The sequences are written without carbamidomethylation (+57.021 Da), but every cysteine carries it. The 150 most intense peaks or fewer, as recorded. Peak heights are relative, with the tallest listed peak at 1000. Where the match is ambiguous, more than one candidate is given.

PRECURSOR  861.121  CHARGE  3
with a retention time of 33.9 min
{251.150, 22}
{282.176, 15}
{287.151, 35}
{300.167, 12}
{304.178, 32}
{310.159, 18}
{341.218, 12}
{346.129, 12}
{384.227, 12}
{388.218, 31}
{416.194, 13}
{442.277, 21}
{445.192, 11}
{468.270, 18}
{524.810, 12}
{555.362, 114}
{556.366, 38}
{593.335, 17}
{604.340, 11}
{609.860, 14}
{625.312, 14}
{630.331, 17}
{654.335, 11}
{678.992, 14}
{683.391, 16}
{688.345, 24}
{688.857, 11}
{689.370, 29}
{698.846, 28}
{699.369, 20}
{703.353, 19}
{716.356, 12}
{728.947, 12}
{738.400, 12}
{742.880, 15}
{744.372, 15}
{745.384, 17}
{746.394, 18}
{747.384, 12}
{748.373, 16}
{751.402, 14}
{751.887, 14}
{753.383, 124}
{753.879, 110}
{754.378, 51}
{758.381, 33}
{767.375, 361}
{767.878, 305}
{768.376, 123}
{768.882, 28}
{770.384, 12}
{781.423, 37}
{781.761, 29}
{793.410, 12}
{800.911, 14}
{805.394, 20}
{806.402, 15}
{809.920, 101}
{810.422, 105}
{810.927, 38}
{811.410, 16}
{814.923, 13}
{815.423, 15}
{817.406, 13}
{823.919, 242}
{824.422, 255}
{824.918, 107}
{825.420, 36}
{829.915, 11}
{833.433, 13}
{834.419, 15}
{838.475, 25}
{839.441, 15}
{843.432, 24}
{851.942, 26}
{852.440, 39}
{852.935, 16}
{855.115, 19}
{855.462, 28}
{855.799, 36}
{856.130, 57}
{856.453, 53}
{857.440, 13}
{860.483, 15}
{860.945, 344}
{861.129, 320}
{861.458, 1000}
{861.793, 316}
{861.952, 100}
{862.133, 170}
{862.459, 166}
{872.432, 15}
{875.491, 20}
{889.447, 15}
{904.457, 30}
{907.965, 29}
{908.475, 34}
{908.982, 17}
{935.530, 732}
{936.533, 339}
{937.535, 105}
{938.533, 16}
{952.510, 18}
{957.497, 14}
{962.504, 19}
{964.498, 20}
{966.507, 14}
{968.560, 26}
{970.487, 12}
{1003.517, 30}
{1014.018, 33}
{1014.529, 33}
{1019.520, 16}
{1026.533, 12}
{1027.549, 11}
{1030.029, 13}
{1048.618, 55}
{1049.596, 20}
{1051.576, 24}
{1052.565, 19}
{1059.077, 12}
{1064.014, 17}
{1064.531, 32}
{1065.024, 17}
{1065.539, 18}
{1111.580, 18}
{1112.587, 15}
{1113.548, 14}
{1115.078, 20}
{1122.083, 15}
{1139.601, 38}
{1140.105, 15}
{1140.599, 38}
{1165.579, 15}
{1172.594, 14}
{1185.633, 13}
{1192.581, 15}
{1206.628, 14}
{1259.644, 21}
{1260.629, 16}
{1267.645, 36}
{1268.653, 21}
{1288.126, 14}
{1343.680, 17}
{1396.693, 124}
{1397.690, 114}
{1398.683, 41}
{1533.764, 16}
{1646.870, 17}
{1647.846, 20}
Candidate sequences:
1) FRPYLGAFVSEEHLPAPDLPVAR	99%
Calculated monoisotopic mass: 2580.3489 Da; Intensity explained: 51%; Protein: Beta-ketoacyl synthase N-terminal domain-containing protein (MXAN_2097, Q1DAJ8); Protein positions: 44-66; Organism: Myxococcus xanthus; Precursor neutral mass: 2580.341 Da
Peak labels: 251.150 -> internal HL | 287.151 -> b2-NH3 | 304.178 -> b2 | 384.227 -> y7^2 | 442.277 -> y4 | 445.192 -> internal VSEE | 468.270 -> y9^2 | 524.810 -> y10^2 | 555.362 -> y5 | 556.366 -> y5 isotope | 593.335 -> y11^2 | 625.312 -> b11-H2O^2 | 698.846 -> b12^2 | 758.381 -> b13-H2O^2 | 767.375 -> b13^2 | 767.878 -> b13^2 isotope | 768.376 -> b13^2 2nd isotope | 768.882 -> b13^2 3rd isotope | 814.923 -> b14-H2O^2 | 815.423 -> y15^2 | 823.919 -> b14^2 | 824.422 -> b14^2 isotope | 824.918 -> b14^2 2nd isotope | 825.420 -> b14^2 3rd isotope | 838.475 -> y8 | 855.115 -> precursor-H2O^3 | 855.462 -> precursor-NH3^3 | 855.799 -> precursor-NH3^3 isotope | 856.130 -> precursor-NH3^3 2nd isotope | 861.129 -> precursor^3 | 872.432 -> b15^2 | 907.965 -> b16^2 | 908.475 -> b16^2 isotope | 908.982 -> b16^2 2nd isotope | 935.530 -> y9 | 936.533 -> y9 isotope | 937.535 -> y9 2nd isotope | 938.533 -> y9 3rd isotope | 952.510 -> b8 | 1014.018 -> b18^2 | 1014.529 -> b18^2 isotope | 1048.618 -> y10 | 1051.576 -> b9 | 1139.601 -> y21^2 | 1140.105 -> y21^2 isotope | 1140.599 -> y21^2 2nd isotope | 1267.645 -> b11 | 1268.653 -> b11 isotope | 1396.693 -> b12 | 1397.690 -> b12 isotope | 1398.683 -> b12 2nd isotope | 1533.764 -> b13

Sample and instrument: Taxon: Myxococcus xanthus. The sample: material: cells; treatment: biotin 100 µM and cephalexin 35 µg/ml; time: 4 h; medium: 1% CTT liquid medium; extract: streptavidin enrichment of biotinylated proteins, on-bead tryptic digest. Proteins were proteolysed with trypsin. These are HCD spectra acquired on Orbitrap Exploris 480.